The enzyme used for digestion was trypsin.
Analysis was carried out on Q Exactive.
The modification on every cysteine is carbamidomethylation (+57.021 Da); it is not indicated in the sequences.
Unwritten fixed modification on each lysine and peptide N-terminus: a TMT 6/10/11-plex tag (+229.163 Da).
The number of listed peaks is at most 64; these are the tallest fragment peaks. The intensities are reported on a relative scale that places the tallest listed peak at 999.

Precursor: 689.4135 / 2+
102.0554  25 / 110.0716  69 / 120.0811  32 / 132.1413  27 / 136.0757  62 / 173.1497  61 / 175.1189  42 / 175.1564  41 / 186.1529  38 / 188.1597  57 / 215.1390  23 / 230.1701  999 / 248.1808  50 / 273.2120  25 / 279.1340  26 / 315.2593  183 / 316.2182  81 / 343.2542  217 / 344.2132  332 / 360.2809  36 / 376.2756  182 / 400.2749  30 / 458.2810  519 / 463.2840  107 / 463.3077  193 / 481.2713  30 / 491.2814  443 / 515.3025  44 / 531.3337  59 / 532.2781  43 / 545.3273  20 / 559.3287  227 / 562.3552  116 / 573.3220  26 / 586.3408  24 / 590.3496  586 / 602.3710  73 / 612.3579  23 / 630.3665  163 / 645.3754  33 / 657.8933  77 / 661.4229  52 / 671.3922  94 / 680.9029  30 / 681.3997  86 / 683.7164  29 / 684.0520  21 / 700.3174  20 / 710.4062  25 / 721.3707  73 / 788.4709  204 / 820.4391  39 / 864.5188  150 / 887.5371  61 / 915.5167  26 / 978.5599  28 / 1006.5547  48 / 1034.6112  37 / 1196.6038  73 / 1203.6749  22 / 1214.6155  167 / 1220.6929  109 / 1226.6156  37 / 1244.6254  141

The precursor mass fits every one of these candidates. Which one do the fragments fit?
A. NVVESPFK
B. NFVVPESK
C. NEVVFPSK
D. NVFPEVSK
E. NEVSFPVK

B. Ion types: b and y; matched: 4 for A, 9 for B, 6 for C, 7 for D and 3 for E.

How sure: 0.95
What each peak is: 102.0554 is immonium E; 120.0811 is immonium F; 230.1701 is whole tag; 316.2182 is a1; 344.2132 is b1; 376.2756 is y1; 463.2840 is a2; 463.3077 is y2; 491.2814 is b2; 562.3552 is a3; 573.3220 is b3-17; 590.3496 is b3; 671.3922 is y4-18; 680.9029 is precursor-17^2; 788.4709 is y5; 887.5371 is y6; 915.5167 is b6; 1034.6112 is y7